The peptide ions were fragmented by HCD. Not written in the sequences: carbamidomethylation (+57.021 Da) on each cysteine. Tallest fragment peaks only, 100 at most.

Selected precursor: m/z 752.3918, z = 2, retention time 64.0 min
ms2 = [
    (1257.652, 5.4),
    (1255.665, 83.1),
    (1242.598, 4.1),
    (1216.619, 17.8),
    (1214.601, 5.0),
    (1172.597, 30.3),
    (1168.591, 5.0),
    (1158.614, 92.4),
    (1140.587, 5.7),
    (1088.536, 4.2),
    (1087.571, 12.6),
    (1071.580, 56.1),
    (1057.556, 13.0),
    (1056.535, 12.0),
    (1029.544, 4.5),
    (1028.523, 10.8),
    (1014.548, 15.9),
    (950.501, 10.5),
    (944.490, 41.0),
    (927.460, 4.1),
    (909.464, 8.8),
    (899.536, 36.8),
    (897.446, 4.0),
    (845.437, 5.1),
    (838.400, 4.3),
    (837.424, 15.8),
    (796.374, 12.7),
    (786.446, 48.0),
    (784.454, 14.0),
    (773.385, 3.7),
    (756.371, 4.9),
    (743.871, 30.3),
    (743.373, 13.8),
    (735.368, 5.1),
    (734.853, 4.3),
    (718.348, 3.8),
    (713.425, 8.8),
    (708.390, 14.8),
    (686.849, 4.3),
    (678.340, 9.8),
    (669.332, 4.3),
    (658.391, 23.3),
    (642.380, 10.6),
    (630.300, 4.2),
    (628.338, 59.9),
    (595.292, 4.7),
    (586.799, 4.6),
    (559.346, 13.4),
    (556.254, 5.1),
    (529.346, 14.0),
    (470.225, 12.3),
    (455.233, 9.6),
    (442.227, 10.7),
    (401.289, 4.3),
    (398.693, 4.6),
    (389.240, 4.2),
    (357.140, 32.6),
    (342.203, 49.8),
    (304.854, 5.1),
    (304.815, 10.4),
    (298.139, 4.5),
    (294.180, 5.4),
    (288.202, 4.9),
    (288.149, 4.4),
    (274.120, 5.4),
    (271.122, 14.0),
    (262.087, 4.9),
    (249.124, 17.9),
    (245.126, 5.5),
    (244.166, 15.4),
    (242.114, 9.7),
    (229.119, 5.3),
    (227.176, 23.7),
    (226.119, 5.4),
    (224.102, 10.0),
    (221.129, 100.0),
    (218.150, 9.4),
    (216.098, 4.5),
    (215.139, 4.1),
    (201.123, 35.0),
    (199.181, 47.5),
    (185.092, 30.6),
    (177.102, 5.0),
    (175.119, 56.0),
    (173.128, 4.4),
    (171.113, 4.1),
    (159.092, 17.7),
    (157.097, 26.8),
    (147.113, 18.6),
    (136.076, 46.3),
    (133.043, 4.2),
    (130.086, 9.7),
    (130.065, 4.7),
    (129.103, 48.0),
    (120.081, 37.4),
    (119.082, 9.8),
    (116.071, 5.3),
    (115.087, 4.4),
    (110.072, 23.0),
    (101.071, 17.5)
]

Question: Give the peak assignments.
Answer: y1 +R at 175.12, y2 +I at 288.20, y3 +L at 401.29, y4 +Q at 529.35, y5 +E at 658.39, y6 +Q at 786.45, y7 +I at 899.54, y8 +D at 1014.55, y9 +G at 1071.58, y10 +S at 1158.61, y11 +P at 1255.67, y11 2+ at 628.34, b2 +TF at 249.12, b7 at 718.35, a2 at 221.13, internal-PS-CO at 157.10, internal-PS at 185.09, internal-LI-CO at 199.18, internal-DI-CO at 201.12, internal-PSG-H2O at 224.10, internal-LI at 227.18, internal-DI at 229.12, internal-PSG at 242.11, internal-PSGD at 357.14, internal-PSGDI at 470.23, imm(Q) at 101.07, imm(F) at 120.08

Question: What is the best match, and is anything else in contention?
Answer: TFPSGDIQEQLIR (high)

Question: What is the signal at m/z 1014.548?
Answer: The annotation at m/z 1014.548 is y8, which stands for the last 8 residues (DIQEQLIR), charge 1+.

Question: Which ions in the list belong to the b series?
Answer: b2 and b7.